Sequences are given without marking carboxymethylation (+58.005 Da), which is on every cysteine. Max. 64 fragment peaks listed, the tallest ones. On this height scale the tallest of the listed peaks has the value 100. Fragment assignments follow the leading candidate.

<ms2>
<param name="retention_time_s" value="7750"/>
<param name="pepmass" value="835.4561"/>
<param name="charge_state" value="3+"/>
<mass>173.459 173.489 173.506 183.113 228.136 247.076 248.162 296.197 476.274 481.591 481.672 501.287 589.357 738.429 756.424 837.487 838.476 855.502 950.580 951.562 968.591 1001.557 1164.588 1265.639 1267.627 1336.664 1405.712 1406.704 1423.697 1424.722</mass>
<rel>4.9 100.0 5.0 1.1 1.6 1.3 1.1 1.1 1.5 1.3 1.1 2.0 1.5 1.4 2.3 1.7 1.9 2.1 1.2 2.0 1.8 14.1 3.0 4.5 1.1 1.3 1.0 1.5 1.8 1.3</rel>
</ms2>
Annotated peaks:
b2	228.136
y2	248.162
y4	476.274
y9^2	501.287
y5	589.357
b7-H2O	738.429
b7	756.424
b8-H2O	837.487
b8-NH3	838.476
b8	855.502
b9-H2O	950.580
b9-NH3	951.562
b9	968.591
y9	1001.557
y10	1164.588
y11	1265.639
y12	1336.664
y13-H2O	1405.712
y13-NH3	1406.704
y13	1423.697
Best candidate: LNTSIQVVLLSATM[Dioxidation]PTDVLEVTK (prob. 90%)
PTMs: dioxidation on M14 | Molecular formula: C109H190N26O38S | Theoretical neutral mass: 2503.3455 Da | Mass error: +0.4 ppm | Matched intensity: 30% | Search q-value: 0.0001 | Measured neutral mass: 2503.346 Da | Order taken from the database: L1-N2, T3-V7, P15-V18, E20-V21, T22-K23

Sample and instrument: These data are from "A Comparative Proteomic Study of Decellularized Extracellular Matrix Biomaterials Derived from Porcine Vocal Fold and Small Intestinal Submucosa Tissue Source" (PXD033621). The biological material was derived from Sus scrofa. Recorded for this sample: material: small intestinal submucosa; treatment: decellularized (commercial). The proteins were cleaved with trypsin. MS used: Orbitrap Fusion.